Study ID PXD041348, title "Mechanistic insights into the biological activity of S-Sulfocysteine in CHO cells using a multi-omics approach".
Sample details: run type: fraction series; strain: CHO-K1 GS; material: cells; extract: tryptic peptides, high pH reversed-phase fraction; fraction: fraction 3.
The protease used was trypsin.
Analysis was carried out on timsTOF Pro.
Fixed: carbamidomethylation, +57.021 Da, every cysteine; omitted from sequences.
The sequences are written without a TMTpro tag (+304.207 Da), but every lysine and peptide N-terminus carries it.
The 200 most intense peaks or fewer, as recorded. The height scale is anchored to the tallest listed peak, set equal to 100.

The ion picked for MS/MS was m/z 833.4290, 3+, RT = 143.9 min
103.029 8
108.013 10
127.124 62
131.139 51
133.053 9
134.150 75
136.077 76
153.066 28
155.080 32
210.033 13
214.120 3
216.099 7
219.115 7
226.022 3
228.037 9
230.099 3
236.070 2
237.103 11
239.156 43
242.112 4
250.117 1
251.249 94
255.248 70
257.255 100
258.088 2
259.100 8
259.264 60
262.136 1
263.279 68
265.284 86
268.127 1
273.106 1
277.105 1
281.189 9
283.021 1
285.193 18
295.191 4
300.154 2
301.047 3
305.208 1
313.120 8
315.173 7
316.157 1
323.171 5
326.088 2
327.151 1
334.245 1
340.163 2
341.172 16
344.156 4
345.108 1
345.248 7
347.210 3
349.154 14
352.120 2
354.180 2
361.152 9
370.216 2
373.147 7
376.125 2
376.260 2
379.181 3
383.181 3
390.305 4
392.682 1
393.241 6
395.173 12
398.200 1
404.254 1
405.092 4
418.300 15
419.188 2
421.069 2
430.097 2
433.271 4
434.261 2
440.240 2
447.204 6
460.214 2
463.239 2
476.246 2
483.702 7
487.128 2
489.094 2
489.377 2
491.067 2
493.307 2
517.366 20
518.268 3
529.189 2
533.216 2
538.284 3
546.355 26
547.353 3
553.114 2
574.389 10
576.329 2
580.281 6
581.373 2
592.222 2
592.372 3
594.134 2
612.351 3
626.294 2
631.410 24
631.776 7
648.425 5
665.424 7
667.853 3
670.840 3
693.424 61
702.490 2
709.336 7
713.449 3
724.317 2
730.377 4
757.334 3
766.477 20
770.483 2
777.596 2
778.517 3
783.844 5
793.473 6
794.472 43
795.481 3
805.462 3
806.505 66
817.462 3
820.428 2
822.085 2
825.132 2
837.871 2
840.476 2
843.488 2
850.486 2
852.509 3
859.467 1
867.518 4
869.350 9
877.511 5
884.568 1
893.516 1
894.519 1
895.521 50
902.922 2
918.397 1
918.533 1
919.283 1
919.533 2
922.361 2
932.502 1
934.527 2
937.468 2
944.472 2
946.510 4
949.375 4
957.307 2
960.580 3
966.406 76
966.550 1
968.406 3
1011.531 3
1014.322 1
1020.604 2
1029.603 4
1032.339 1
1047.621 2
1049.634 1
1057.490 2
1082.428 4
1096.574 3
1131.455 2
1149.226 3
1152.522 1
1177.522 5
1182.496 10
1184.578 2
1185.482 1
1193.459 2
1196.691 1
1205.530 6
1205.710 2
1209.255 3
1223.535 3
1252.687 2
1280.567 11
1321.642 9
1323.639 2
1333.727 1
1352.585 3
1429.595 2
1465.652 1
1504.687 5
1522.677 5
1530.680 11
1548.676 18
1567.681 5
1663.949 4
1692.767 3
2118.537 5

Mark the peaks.
* 580.281 = y5
* 869.350 = y7
* 966.406 = y8
* 483.702 = y8²⁺
* 1352.585 = y12
* 1692.767 = y16
* 433.271 = b2
* 546.355 = b3
* 693.424 = b4
* 806.505 = b5
* 960.580 = b7
* 1047.621 = b8
* 949.375 = y8-NH3
* 837.871 = y16-H2O²⁺
* 1029.603 = b8-H2O
* 665.424 = a4
* 778.517 = a5
* 127.124 = reporter ion
* 131.139 = reporter ion
* 134.150 = reporter ion
* 547.353 = b3 13C

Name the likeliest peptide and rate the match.
AGLFLPGSVGITDPCESGNFR, 0.99